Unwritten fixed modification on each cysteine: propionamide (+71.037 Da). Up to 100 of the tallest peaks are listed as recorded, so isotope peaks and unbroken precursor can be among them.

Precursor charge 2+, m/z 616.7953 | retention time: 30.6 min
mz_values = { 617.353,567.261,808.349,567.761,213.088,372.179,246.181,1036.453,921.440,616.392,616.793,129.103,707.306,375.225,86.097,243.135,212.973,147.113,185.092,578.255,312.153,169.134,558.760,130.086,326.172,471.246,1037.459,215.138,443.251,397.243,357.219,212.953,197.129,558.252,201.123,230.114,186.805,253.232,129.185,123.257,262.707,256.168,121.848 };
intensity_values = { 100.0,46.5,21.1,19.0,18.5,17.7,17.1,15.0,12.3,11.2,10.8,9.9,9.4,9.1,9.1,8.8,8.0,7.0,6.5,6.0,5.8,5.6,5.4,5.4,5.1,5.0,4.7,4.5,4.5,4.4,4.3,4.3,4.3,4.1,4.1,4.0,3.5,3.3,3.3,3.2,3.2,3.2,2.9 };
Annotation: 147.113 y1; 578.255 y4; 707.306 y5; 808.349 y6; 921.440 y7; 1036.453 y8; 567.261 y9++; 197.129 b2; 312.153 b3; 129.103 y1-H2O; 130.086 y1-NH3; 558.252 y9-H2O++; 169.134 a2; 616.793 precursor++; 185.092 int PD-CO; 213.088 int PD; 215.138 int IT; 326.172 int PDI; 86.097 immonium L/I; 567.761 y9++ isotope; 1037.459 y8 isotope
Match: VPDITECQEK, 99%
Mods: only the fixed ones | Molecular formula: C51H85N13O20S | Explained intensity: 50% | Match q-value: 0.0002 | Protein: NADH dehydrogenase [ubiquinone] 1 beta subcomplex subunit 10 (NDUFB10, Q02373) | Species: Bos taurus | Neutral mass: 1231.576 Da | Order not shown by the fragments: C7-E9

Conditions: The sample originates from Bos taurus. The sample: strain: German Holstein; material: kidney cortex and medulla; medium: total mixed ration, 15% crude protein. The digest was prepared with trypsin. Run on Q Exactive HF.